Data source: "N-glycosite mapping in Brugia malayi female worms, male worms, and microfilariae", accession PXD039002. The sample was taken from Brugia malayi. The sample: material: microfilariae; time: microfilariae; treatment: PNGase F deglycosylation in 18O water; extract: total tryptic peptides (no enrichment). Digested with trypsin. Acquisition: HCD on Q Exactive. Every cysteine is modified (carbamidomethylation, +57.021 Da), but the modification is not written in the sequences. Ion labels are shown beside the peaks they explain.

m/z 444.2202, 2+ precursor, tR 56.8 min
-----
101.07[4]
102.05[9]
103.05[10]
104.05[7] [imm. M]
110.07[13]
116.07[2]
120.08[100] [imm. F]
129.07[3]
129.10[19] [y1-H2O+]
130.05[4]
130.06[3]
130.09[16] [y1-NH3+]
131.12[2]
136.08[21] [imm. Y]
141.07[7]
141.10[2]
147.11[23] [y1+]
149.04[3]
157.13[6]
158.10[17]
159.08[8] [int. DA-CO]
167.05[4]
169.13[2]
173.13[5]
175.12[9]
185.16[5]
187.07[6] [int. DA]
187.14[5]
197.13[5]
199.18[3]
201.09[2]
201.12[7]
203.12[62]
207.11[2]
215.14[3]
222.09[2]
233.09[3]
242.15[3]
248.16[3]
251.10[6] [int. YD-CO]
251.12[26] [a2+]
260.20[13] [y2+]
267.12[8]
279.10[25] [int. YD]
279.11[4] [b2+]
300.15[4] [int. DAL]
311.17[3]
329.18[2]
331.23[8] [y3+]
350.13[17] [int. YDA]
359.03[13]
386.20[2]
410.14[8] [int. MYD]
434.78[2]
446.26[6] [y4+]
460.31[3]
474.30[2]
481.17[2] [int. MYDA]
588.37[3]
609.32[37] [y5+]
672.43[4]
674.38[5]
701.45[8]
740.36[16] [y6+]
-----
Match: FMYDALK (near certain)
Mods: none | Calculated monoisotopic mass: 886.4259 Da | Matched intensity: 58% | Precursor neutral mass: 886.426 Da